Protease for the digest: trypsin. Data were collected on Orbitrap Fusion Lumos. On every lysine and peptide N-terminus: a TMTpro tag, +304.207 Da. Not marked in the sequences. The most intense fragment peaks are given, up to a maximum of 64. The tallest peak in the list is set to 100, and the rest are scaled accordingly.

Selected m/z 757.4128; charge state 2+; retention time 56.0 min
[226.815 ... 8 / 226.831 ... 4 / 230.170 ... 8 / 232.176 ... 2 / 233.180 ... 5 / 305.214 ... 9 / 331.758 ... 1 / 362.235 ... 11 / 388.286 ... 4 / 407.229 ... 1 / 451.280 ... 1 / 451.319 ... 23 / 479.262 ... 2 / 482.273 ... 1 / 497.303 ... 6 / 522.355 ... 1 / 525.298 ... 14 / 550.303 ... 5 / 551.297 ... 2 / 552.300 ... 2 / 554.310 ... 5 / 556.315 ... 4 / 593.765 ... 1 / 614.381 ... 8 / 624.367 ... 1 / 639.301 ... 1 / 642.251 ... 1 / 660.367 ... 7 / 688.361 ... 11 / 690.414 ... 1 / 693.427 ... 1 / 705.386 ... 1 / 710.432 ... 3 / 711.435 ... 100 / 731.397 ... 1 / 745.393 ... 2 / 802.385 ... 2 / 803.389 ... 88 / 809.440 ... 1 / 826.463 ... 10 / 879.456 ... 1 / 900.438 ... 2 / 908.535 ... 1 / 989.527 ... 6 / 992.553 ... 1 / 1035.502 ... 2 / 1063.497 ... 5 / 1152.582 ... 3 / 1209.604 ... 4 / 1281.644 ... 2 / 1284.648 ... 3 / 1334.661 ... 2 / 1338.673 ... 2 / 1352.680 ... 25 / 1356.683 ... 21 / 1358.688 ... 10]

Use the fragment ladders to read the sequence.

Precursor at m/z 757.4128 and 2+, hence neutral mass 1512.811 Da.

y fragments, read from the C-terminus, starting with one water and one proton (19.018):
y1 451.319: +432.301 = K(+304.21)
y2 614.381: +163.062 = Y
y3 711.435: +97.054 = P
y4 826.463: +115.028 = D
y5 989.527: +163.064 = Y
y6 1152.582: +163.055 = Y
Gap from the last y ion to MH+: 361.24 = G with the terminal +304.21

b ladder as read from the N-terminus, with a proton (1.007) as the base:
b1 362.235: +361.228 = G with the terminal +304.21
b2 525.298: +163.063 = Y
b3 688.361: +163.063 = Y
b4 803.389: +115.028 = D
b5 900.438: +97.049 = P
b6 1063.497: +163.059 = Y
From the last b ion to the whole peptide (MH+, less water): 432.31 = K(+304.21)

The matched peptide is GYYDPYK, calculated mass 1512.811 Da.

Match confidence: near certain, 99%
What each peak is: 305.214 [cleaved tag] | 362.235 [b1] | 451.319 [y1] | 497.303 [a2] | 525.298 [b2] | 614.381 [y2] | 660.367 [a3] | 688.361 [b3] | 693.427 [y3-H2O] | 711.435 [y3] | 803.389 [b4] | 809.440 [y4-NH3] | 826.463 [y4] | 900.438 [b5] | 989.527 [y5] | 1035.502 [a6] | 1063.497 [b6] | 1152.582 [y6]